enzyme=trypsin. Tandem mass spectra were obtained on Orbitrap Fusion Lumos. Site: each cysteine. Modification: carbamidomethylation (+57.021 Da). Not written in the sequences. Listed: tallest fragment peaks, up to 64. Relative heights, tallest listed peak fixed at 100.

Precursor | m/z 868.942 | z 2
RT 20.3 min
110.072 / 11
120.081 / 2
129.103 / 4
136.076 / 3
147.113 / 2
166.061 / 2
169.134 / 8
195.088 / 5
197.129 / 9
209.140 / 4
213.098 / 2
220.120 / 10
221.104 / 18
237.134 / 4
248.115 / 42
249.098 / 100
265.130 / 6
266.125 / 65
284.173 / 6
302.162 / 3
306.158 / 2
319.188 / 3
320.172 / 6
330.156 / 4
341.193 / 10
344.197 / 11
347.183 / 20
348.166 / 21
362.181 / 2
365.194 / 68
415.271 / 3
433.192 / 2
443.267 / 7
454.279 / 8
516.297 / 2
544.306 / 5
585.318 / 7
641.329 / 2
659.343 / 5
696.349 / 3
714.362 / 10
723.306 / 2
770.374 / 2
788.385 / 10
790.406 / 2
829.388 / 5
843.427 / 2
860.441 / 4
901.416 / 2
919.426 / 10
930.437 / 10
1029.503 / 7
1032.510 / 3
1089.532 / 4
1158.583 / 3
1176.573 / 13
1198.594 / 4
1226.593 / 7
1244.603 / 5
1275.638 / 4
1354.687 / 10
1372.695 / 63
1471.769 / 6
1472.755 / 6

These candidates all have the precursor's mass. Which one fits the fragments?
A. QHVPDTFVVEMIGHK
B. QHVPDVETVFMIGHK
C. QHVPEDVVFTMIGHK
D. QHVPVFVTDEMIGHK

Choose D, QHVPVFVTDEMIGHK.

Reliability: 0.99
Fragment annotation: 110.072 -> imm(H) | 120.081 -> imm(F) | 129.103 -> y1-18 | 147.113 -> y1 | 169.134 -> internal VP-28 | 195.088 -> internal GH | 197.129 -> internal VP | 209.140 -> internal HV-28 | 237.134 -> internal HV | 248.115 -> b2-18 | 249.098 -> b2-17 | 266.125 -> b2 | 284.173 -> y2 | 341.193 -> y3 | 344.197 -> internal PVF | 347.183 -> b3-18 | 348.166 -> b3-17 | 365.194 -> b3 | 443.267 -> internal VPVF | 454.279 -> y4 | 585.318 -> y5 | 659.343 -> internal PVFVTD | 696.349 -> y6-18 | 714.362 -> y6 | 829.388 -> y7 | 930.437 -> y8 | 1029.503 -> y9 | 1176.573 -> y10 | 1275.638 -> y11 | 1354.687 -> y12-18 | 1372.695 -> y12 | 1471.769 -> y13